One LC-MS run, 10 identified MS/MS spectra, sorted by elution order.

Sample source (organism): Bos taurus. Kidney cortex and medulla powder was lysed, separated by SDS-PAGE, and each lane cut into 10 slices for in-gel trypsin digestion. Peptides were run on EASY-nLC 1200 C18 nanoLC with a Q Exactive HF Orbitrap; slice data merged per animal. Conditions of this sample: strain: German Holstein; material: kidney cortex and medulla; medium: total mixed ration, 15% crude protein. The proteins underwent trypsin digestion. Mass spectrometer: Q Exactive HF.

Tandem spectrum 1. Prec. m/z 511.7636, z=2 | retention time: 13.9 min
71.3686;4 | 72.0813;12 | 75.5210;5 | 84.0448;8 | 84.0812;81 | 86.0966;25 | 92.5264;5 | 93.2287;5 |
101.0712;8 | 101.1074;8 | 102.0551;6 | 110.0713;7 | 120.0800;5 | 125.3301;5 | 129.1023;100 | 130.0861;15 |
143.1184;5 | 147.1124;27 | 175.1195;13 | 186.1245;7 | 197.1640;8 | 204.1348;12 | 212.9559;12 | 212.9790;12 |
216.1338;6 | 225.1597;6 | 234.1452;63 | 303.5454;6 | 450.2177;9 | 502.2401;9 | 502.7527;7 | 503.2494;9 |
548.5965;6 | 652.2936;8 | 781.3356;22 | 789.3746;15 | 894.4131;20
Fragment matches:
y1-H2O: 129.1023
imm(K-NH3): 84.0812
y2: 234.1452
y1: 147.1124
imm(L/I): 86.0966
y7: 781.3356
y8: 894.4131
y1-NH3: 130.0861
b7: 789.3746
y4: 450.2177
precursor-NH3++: 503.2494
y6: 652.2936
a1: 101.1074
imm(E-H2O): 84.0448
precursor-H2O++: 502.7527
y2-H2O: 216.1338
imm(E): 102.0551
b2-NH3: 225.1597
Rank 1: KLEAMTN[+0.9840]SK
Est. probability: 99%
Also possible: n/a

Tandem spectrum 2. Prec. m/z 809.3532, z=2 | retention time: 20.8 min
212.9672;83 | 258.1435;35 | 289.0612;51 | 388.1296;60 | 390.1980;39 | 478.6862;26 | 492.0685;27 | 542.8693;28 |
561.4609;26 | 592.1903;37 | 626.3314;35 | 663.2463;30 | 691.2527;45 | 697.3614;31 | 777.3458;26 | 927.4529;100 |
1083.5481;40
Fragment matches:
y8: 927.4529
b3: 388.1296
b2: 289.0612
b6: 691.2527
y10: 1083.5481
y3: 390.1980
b5: 592.1903
y5: 626.3314
y2-NH3: 258.1435
y6: 697.3614
Rank 1: HC[+47.9847]VM[+15.9949]GVTEAHVDQK
Est. probability: 90%
Also possible: n/a

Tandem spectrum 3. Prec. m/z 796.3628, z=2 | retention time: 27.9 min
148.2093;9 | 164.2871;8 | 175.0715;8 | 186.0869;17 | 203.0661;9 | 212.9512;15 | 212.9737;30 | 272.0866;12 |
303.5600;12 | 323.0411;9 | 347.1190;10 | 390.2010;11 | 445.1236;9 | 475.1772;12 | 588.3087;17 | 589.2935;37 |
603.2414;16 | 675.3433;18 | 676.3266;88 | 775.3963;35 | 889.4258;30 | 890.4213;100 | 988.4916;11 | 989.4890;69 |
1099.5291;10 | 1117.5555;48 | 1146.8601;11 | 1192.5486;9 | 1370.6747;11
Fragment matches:
y8: 890.4213
y6: 676.3266
y9: 989.4890
y10: 1117.5555
y5: 589.2935
y7: 775.3963
internal GQ: 186.0869
b6: 603.2414
b3-H2O: 272.0866
b5: 475.1772
b4: 347.1190
y10-H2O: 1099.5291
b2: 203.0661
a2: 175.0715
Rank 1: DSSGQQVDVSPTSQ[+0.9840]R
Est. probability: 85%
Also possible: n/a

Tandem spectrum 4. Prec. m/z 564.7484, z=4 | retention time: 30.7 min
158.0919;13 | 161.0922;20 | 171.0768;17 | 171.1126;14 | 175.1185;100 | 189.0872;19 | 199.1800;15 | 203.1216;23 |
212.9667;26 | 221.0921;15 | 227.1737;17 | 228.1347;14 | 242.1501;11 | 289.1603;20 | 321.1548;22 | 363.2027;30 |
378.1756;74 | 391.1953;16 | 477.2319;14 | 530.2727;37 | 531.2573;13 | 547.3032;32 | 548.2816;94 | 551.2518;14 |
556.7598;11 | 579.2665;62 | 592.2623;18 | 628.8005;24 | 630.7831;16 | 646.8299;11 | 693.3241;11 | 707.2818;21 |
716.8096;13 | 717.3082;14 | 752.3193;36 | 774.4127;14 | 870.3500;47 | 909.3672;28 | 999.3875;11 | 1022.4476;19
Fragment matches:
b10++: 579.2665
y7: 870.3500
b11++: 628.8005
y6: 707.2818
y5: 592.2623
y4: 477.2319
b12++: 693.3241
y8: 999.3875
Rank 1: RMVNNGHSFNVEYDDSQDK via the M+1 peak
Est. probability: 90%
Also possible: n/a

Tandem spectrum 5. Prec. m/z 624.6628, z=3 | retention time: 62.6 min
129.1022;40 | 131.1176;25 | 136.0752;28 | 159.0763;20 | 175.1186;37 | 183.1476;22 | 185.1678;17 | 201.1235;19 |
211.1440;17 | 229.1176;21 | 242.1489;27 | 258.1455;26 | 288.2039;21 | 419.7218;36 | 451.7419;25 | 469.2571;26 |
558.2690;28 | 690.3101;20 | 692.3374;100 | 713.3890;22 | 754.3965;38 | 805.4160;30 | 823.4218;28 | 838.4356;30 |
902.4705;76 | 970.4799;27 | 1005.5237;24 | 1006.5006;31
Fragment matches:
y5: 692.3374
y7: 902.4705
b6: 754.3965
y1: 175.1186
y6: 805.4160
b7-H2O: 823.4218
b4: 469.2571
y7++: 451.7419
internal PL-CO: 183.1476
y2: 288.2039
internal PL: 211.1440
Rank 1: AFIHWVSQPLTC[+71.0371]EIR via the M+1 peak
Est. probability: 98%
Also possible: n/a

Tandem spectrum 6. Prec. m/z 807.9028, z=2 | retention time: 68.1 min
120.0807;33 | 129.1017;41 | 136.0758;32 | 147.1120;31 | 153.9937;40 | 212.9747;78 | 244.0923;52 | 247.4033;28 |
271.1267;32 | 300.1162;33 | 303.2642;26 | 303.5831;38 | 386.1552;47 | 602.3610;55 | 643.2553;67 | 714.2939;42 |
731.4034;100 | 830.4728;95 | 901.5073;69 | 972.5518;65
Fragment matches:
y6: 731.4034
y7: 830.4728
y8: 901.5073
b5: 643.2553
y9: 972.5518
y5: 602.3610
internal DQ: 244.0923
b3: 386.1552
b6: 714.2939
b2: 271.1267
Rank 1: [+27.9949]-EIDQEAAVEVSQLR
Est. probability: 90%
Also possible: n/a

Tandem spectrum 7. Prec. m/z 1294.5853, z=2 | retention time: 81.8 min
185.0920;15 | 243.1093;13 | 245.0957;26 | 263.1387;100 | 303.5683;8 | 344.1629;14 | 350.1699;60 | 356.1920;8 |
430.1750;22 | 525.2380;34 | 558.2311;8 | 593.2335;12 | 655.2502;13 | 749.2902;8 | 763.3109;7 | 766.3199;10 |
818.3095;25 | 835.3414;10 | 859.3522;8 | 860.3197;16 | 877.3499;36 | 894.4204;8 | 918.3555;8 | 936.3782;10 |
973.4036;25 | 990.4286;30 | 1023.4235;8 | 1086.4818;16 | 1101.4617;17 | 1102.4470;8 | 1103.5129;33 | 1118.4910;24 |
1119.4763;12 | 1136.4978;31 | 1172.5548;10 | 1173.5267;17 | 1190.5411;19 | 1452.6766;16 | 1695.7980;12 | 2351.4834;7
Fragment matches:
y2: 263.1387
y3: 350.1699
b10: 1136.4978
internal PM[+15.9949]: 245.0957
b7-NH3: 818.3095
b10-H2O: 1118.4910
internal NPM[+15.9949]A: 430.1750
y12: 1452.6766
internal SP: 185.0920
b6-NH3: 655.2502
b2: 243.1093
b10-NH3: 1119.4763
internal PM[+15.9949]ANY: 593.2335
b8: 936.3782
b7: 835.3414
b9: 1023.4235
internal NQL: 356.1920
b5: 558.2311
internal PNEYMN: 749.2902
Rank 1: QNPM[+15.9949]ANYTSIPNEYMNQLISPF
Est. probability: 85%
Also possible: n/a

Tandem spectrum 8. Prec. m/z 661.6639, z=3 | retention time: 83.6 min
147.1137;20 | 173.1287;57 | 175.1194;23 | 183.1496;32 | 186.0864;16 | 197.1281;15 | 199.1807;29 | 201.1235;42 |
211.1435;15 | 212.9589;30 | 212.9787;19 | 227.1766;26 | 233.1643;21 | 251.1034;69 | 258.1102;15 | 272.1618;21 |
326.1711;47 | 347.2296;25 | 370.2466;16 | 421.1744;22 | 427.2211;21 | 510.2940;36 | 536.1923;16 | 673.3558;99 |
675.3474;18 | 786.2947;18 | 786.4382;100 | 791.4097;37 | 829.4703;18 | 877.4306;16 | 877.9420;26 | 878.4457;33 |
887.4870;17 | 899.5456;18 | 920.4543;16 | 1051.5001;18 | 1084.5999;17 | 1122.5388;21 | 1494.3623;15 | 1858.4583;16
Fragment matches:
y6: 786.4382
y5: 673.3558
a2: 251.1034
y4: 510.2940
y3: 347.2296
internal YQE: 421.1744
internal SLA: 272.1618
y1: 147.1137
b6: 786.2947
y9: 1084.5999
b4: 536.1923
Rank 1: N[+0.9840]YQEYSLANIIYYSLK
Est. probability: 85%
Also possible: NYQ[+0.9840]EYSLANIIYYSLK 10%

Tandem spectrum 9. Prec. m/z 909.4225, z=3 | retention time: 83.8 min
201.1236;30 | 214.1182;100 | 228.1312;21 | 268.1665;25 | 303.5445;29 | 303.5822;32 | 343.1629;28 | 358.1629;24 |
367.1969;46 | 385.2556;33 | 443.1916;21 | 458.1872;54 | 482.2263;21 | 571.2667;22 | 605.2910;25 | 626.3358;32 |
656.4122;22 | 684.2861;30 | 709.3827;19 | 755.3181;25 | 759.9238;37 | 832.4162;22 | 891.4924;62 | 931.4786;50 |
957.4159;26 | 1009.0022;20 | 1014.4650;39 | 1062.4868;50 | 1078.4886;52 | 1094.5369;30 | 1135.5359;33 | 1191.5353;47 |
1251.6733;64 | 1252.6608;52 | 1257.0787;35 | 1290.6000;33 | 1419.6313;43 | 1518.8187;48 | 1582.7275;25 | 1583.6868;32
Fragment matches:
b2: 214.1182
b4: 458.1872
y18++: 1078.4886
y10: 1062.4868
y11: 1191.5353
y3: 367.1969
y13: 1419.6313
y21++: 1257.0787
y12: 1290.6000
y6: 684.2861
b3: 343.1629
y16++: 957.4159
y14: 1582.7275
y7: 755.3181
internal EDI: 358.1629
b5: 571.2667
y4: 482.2263
Rank 1: NVEDIELW[+31.9898]LYEVEGHLASDDYGK
Est. probability: 85%
Also possible: n/a

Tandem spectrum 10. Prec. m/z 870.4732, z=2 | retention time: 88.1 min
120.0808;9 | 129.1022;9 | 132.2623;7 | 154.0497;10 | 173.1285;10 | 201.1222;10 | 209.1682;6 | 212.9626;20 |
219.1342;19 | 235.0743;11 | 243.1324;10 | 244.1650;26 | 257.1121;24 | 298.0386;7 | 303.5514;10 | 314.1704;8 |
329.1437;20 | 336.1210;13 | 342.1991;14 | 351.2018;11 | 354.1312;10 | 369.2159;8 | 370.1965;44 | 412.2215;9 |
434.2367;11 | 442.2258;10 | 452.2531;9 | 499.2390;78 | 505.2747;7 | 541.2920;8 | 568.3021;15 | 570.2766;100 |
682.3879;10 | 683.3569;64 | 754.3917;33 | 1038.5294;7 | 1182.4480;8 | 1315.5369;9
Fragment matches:
b5: 570.2766
b4: 499.2390
b6: 683.3569
b3: 370.1965
b7: 754.3917
b2: 257.1121
y2: 219.1342
a3: 342.1991
y2-H2O: 201.1222
internal EI: 243.1324
internal IEA: 314.1704
b10: 1038.5294
Rank 1: [+27.9949]-VEIEAIAVQGPLTTASL
Est. probability: 90%
Also possible: n/a